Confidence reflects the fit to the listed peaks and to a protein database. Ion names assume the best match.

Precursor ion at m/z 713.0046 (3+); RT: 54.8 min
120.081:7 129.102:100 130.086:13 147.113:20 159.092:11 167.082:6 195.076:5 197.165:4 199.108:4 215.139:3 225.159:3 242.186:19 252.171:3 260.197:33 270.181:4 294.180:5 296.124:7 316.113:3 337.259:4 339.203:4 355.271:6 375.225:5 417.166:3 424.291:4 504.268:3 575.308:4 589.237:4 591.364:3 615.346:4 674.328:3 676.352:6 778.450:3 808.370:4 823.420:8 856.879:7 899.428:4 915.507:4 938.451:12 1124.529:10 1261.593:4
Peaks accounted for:
129.10: y1-H2O+
260.20: y2+
147.11: y1+
242.19: b2+
130.09: y1-NH3+
938.45: y8+
159.09: immonium W
1124.53: y9+
823.42: y7+
120.08: immonium F
355.27: b3+
676.35: y6+
375.23: y3+
808.37: y13++
915.51: b8-H3PO4+
424.29: b4-H3PO4+
1261.59: y10+
575.31: y5+
337.26: b3-H2O+
899.43: y15-H3PO4++
778.45: b7-H3PO4+
504.27: y4+
225.16: b2-NH3+
316.11: int. AED
Call: LKIS(+79.97)PEQHWDFTAEDLK (confidence 0.99)
Molecular formula: C94H142N23O32P
Calculated monoisotopic mass: 2135.9929 Da
Error: -0.4 ppm
Backbone bonds with an ion: 13 of 16
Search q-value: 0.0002
Precursor neutral mass: 2135.992 Da
Stretches of unproven order: L1-K2, P5-Q7

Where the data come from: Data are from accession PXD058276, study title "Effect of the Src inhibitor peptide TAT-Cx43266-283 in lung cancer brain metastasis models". The sample derives from Mus musculus. The study tests whether the Src inhibitor peptide TAT-Cx43266-283 acts against lung cancer brain metastasis, using cancer stem cells from the murine LLC lung cancer line in vitro and as intracranial implants in immunocompetent mice. Phosphoproteomics of cells or brain tumour tissue was used to find signalling pathways changed by the peptide. Sample details: extract: phosphopeptides (titanium dioxide enrichment). Proteolytic enzyme: trypsin. Instrument: Q Exactive.